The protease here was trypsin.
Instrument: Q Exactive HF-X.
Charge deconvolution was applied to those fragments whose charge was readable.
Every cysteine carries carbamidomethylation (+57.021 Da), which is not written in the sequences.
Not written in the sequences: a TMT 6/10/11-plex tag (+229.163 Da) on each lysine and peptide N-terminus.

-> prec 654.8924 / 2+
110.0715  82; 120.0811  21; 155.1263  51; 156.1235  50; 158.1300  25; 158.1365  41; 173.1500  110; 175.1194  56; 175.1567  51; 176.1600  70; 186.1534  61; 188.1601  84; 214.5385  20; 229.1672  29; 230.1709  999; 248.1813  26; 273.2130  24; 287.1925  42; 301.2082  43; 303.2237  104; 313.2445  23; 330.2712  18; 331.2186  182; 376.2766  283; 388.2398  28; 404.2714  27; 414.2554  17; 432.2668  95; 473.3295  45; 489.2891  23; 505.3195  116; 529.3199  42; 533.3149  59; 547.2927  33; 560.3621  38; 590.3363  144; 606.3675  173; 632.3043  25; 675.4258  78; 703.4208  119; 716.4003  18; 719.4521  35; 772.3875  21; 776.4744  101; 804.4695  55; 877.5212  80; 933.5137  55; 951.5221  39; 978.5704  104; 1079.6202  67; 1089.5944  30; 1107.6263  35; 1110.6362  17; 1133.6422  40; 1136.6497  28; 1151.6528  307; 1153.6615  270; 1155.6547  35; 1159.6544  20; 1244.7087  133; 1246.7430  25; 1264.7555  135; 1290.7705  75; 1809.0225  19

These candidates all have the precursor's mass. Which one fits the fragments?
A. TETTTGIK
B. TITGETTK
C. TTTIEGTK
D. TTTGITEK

Candidate D, TTTGITEK. Number of matched b and y ions: 4 for A, 4 for B, 8 for C and 14 for D.

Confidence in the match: 99%
Peak assignments: 230.1709 -> intact tag, 303.2237 -> a1, 331.2186 -> b1, 376.2766 -> y1, 404.2714 -> a2, 414.2554 -> b2-H2O, 432.2668 -> b2, 505.3195 -> y2, 533.3149 -> b3, 590.3363 -> b4, 606.3675 -> y3, 675.4258 -> a5, 703.4208 -> b5, 719.4521 -> y4, 776.4744 -> y5, 804.4695 -> b6, 877.5212 -> y6, 933.5137 -> b7, 978.5704 -> y7